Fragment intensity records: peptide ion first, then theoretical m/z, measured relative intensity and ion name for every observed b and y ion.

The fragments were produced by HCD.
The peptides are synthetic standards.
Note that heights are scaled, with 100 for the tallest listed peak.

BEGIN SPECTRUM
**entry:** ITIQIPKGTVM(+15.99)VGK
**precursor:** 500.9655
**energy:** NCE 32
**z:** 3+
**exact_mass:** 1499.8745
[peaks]
147.113 [7%] [y1]
152.105 [3%] [y3++]
204.134 [14%] [y2]
215.139 [36%] [b2]
303.203 [7%] [y3]
418.239 [4%] [y8++]
450.238 [5%] [y4]
456.282 [9%] [b4]
466.765 [29%] [y9++]
523.307 [13%] [y10++]
549.307 [3%] [y5]
587.337 [13%] [y11++]
643.879 [35%] [y12++]
650.354 [2%] [y6]
694.403 [57%] [y13++]
707.376 [18%] [y7]
835.471 [6%] [y8]
932.523 [100%] [y9]
1045.607 [12%] [y10]
1173.666 [3%] [y11]
END SPECTRUM

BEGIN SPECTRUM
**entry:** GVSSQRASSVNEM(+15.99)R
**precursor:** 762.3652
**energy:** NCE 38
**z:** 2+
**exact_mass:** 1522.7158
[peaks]
157.097 [36%] [b2]
175.119 [64%] [y1]
244.129 [9%] [b3]
322.154 [28%] [y2]
387.199 [11%] [b8++]
459.220 [7%] [b5]
615.321 [25%] [b6]
686.358 [9%] [b7]
751.340 [7%] [y6]
773.390 [12%] [b8]
838.372 [9%] [y7]
860.422 [17%] [b9]
909.409 [13%] [y8]
959.490 [27%] [b10]
1073.533 [32%] [b11]
1202.576 [100%] [b12]
END SPECTRUM

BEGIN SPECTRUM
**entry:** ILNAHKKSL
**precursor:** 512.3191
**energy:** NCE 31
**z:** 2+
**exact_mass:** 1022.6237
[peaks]
110.071 [13%] [immonium H]
132.102 [5%] [y1]
219.134 [30%] [y2]
227.175 [41%] [b2]
341.218 [19%] [b3]
342.214 [11%] [y6++]
347.229 [20%] [y3]
399.235 [67%] [y7++]
403.256 [14%] [b7++]
446.772 [25%] [b8++]
455.777 [100%] [y8++]
475.324 [33%] [y4]
549.314 [9%] [b5]
612.383 [40%] [y5]
677.409 [14%] [b6]
683.420 [22%] [y6]
797.463 [92%] [y7]
910.547 [42%] [y8]
END SPECTRUM

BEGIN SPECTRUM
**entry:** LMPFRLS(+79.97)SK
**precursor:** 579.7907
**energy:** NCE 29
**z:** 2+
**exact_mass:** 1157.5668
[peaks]
147.113 [11%] [y1]
234.145 [9%] [y2]
245.132 [41%] [b2]
457.728 [100%] [y7++]
523.249 [9%] [y8++]
645.354 [4%] [b5]
914.450 [100%] [y7]
1045.490 [10%] [y8]
END SPECTRUM

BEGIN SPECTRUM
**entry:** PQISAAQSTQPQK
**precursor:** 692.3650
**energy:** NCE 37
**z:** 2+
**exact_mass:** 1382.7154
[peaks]
147.113 [7%] [y1]
226.119 [100%] [b2]
275.171 [4%] [y2]
339.203 [13%] [b3]
372.224 [51%] [y3]
426.235 [7%] [b4]
497.272 [2%] [b5]
500.283 [2%] [y4]
568.309 [2%] [b6]
601.330 [2%] [y5]
688.362 [10%] [y6]
816.421 [6%] [y7]
887.458 [14%] [y8]
958.495 [11%] [y9]
1012.506 [2%] [b10]
1045.527 [18%] [y10]
1158.611 [13%] [y11]
END SPECTRUM

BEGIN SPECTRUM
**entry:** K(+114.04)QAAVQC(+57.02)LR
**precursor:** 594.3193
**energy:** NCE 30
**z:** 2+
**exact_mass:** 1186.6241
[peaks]
175.119 [5%] [y1]
288.203 [2%] [y2]
371.204 [15%] [b2]
442.241 [12%] [b3]
448.234 [8%] [y3]
513.278 [5%] [b4]
576.292 [21%] [y4]
612.346 [5%] [b5]
675.361 [19%] [y5]
740.405 [2%] [b6]
746.398 [34%] [y6]
817.435 [100%] [y7]
945.493 [21%] [y8]
1013.520 [1%] [b8]
END SPECTRUM

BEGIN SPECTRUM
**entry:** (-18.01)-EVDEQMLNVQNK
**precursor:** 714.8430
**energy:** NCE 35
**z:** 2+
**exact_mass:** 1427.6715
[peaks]
147.113 [58%] [y1]
211.108 [16%] [b2]
261.156 [34%] [y2]
326.135 [28%] [b3]
389.214 [24%] [y3]
455.177 [30%] [b4]
488.283 [20%] [y4]
583.236 [23%] [b5]
602.326 [44%] [y5]
715.410 [100%] [y6]
846.450 [31%] [y7]
974.509 [5%] [y8]
1040.472 [7%] [b9]
END SPECTRUM

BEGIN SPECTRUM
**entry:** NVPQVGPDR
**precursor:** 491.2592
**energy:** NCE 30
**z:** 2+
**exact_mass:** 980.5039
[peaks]
175.119 [6%] [y1]
214.119 [11%] [b2]
336.177 [1%] [y6++]
384.704 [100%] [y7++]
387.199 [2%] [y3]
444.220 [16%] [y4]
543.289 [24%] [y5]
671.347 [8%] [y6]
768.400 [77%] [y7]
END SPECTRUM

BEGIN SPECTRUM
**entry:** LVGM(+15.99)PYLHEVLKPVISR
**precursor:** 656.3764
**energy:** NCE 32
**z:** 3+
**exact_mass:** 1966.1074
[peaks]
175.119 [22%] [y1]
213.160 [26%] [b2]
262.151 [10%] [y2]
270.181 [43%] [b3]
375.235 [9%] [y3]
417.217 [10%] [b4]
520.827 [8%] [y9++]
571.356 [67%] [y5]
589.356 [30%] [y10++]
645.898 [26%] [y11++]
699.451 [21%] [y6]
727.430 [14%] [y12++]
775.956 [100%] [y13++]
812.535 [25%] [y7]
877.985 [33%] [y15++]
911.604 [27%] [y8]
1040.646 [26%] [y9]
1177.705 [24%] [y10]
1290.789 [12%] [y11]
END SPECTRUM

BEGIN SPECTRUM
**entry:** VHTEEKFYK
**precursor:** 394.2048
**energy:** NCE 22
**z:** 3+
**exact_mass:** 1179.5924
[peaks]
147.113 [16%] [y1]
229.126 [6%] [y3++]
237.135 [47%] [b2]
293.173 [7%] [y4++]
310.176 [11%] [y2]
338.182 [5%] [b3]
357.695 [35%] [y5++]
362.685 [2%] [b6++]
422.216 [6%] [y6++]
436.219 [5%] [b7++]
457.245 [28%] [y3]
467.225 [24%] [b4]
472.740 [100%] [y7++]
517.751 [16%] [b8++]
541.269 [94%] [y8++]
585.340 [5%] [y4]
596.267 [11%] [b5]
714.382 [8%] [y5]
724.362 [2%] [b6]
843.425 [3%] [y6]
944.472 [2%] [y7]
END SPECTRUM

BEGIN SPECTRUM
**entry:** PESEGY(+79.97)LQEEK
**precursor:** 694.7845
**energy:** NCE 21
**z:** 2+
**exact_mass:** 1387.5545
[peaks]
147.113 [7%] [y1]
227.103 [61%] [b2]
276.155 [17%] [y2]
314.135 [18%] [b3]
405.198 [10%] [y3]
443.177 [25%] [b4]
533.257 [11%] [y4]
581.737 [6%] [y9++]
646.341 [12%] [y5]
743.228 [11%] [b6]
856.312 [8%] [b7]
889.370 [4%] [y6]
946.392 [42%] [y7]
984.371 [3%] [b8]
1075.434 [12%] [y8]
1113.414 [22%] [b9]
1162.466 [100%] [y9]
1242.456 [13%] [b10]
1291.509 [11%] [y10]
END SPECTRUM

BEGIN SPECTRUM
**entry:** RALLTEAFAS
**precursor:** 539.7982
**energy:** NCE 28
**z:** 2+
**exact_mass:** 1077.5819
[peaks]
106.050 [12%] [y1]
177.087 [25%] [y2]
324.155 [5%] [y3]
342.706 [8%] [b6++]
378.224 [51%] [b7++]
451.758 [20%] [b8++]
454.314 [5%] [b4]
487.277 [10%] [b9++]
555.361 [3%] [b5]
684.404 [23%] [b6]
755.441 [100%] [b7]
851.451 [5%] [y8]
902.509 [71%] [b8]
973.547 [8%] [b9]
END SPECTRUM